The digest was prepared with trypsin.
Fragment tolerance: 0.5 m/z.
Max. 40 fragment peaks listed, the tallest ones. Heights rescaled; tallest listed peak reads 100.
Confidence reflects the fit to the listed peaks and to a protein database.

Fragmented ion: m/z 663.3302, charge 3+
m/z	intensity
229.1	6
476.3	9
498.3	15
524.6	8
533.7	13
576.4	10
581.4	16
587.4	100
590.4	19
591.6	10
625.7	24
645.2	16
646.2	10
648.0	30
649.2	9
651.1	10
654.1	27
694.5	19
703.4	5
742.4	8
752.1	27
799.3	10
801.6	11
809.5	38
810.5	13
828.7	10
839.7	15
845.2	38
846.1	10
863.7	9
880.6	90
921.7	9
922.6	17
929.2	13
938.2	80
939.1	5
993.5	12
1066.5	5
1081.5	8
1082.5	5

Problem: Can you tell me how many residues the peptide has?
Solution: It contains 17 residues.

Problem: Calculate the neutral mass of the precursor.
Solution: The m/z less the proton mass (1.00728), all multiplied by 3, is 1986.969 Da.

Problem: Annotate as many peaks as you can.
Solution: 694.5: y(5); 809.5: y(6); 922.6: y(7); 752.1: y(12)++; 845.2: y(14)++; 880.6: y(15)++; 587.4: y(15)+++; 938.2: y(16)++; 625.7: y(16)+++; 229.1: b(2); 498.3: b(9)++; 1066.5: b(10); 590.4: b(11)++; 648.0: b(12)++; 828.7: b(15)++; 921.7: b(16)++; 929.2: y(16)-H2O++; 810.5: y(6) 13C

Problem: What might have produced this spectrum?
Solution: IDAGEHKEDALDFTLWK
Confidence in the match: 99%

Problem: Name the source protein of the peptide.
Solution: Cysteine--tRNA ligase (cysS, A6QEI2), residues 168 to 184.

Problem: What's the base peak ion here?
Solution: The peak at m/z 587.4 is y(15)+++: the last 15 residues (AGEHKEDALDFTLWK), charge 3+.

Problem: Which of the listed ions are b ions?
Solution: b2, b9, b10, b11, b12, b15 and b16.